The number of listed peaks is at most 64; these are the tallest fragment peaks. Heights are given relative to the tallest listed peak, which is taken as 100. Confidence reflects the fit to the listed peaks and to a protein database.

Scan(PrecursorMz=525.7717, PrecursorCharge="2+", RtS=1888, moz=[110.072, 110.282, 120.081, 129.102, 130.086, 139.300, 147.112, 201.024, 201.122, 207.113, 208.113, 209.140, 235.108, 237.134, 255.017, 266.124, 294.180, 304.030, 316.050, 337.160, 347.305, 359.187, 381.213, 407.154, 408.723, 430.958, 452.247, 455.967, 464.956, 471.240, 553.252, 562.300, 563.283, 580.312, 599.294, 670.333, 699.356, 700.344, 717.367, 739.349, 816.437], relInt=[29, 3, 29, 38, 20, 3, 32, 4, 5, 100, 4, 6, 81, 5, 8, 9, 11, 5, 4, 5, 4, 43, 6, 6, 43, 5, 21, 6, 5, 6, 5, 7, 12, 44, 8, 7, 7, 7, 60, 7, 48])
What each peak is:
* 147.11 = y1
* 294.18 = y2
* 381.21 = y3
* 452.25 = y4
* 580.31 = y5
* 717.37 = y6
* 359.19 = y6(2+)
* 816.44 = y7
* 408.72 = y7(2+)
* 235.11 = b2
* 471.24 = b4
* 599.29 = b5
* 670.33 = b6
* 129.10 = y1-H2O
* 130.09 = y1-NH3
* 562.30 = y5-H2O
* 563.28 = y5-NH3
* 699.36 = y6-H2O
* 700.34 = y6-NH3
* 739.35 = b7-H2O
* 207.11 = a2
* 209.14 = int VH-CO
* 237.13 = int VH
* 266.12 = int HQ
* 337.16 = int HQA
* 110.07 = imm(H)
* 120.08 = imm(F)
Call: SFVHQASFK
Assignment confidence: 99%
Modified residues: none
Theoretical neutral mass: 1049.5294 Da
Intensity explained: 91%
Bonds covered: 7 of 8
Source protein: E3 SUMO-protein ligase RanBP2 (RANBP2, P49792)
Protein positions: 1450-1458
Taxon: Homo sapiens
Neutral mass: 1049.529 Da
Stretches of unproven order: S1-F2

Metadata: Species: Homo sapiens. Fragmentation method: HCD.